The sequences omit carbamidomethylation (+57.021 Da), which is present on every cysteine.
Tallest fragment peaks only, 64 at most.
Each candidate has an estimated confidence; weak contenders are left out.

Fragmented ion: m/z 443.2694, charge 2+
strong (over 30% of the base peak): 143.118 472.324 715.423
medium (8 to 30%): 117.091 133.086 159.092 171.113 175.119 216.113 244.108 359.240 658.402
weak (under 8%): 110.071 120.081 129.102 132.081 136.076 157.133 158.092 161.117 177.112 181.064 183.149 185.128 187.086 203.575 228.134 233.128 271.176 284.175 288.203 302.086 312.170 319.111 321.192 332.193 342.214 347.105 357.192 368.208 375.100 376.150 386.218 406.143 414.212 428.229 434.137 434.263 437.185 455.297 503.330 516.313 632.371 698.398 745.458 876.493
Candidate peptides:
* GIGWLALR, near certain, 99%
PTMs: none
Elemental formula: C42H68N12O9
Monoisotopic mass: 884.5232 Da
Error: +1.2 ppm
Measured neutral mass: 884.524 Da
Residues the ladder does not order: G1-I2
Assignments:
| m/z | ion |
|---|---|
| 143.118 | a2 |
| 157.133 | int(LA-CO) |
| 158.092 | y1-NH3 |
| 159.092 | W immonium |
| 171.113 | b2 |
| 175.119 | y1 |
| 185.128 | int(LA) |
| 216.113 | int(GW-CO) |
| 228.134 | b3 |
| 244.108 | int(GW) |
| 271.176 | y2-NH3 |
| 288.203 | y2 |
| 321.192 | y5-NH3²⁺ |
| 342.214 | y3-NH3 |
| 357.192 | int(IGW) |
| 359.240 | y3 |
| 386.218 | a4 |
| 414.212 | b4 |
| 428.229 | int(GWLA) |
| 434.263 | prec-H2O²⁺ |
| 455.297 | y4-NH3 |
| 472.324 | y4 |
| 658.402 | y5 |
| 698.398 | y6-NH3 |
| 715.423 | y6 |

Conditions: The sample was prepared from Homo sapiens. Conditions of this sample: material: right atrium biopsy; clinical group: mitral valve regurgitation; fraction: 6. The proteins were cleaved with trypsin. The peptide ions were fragmented by HCD; the mass spectrometer was Q Exactive.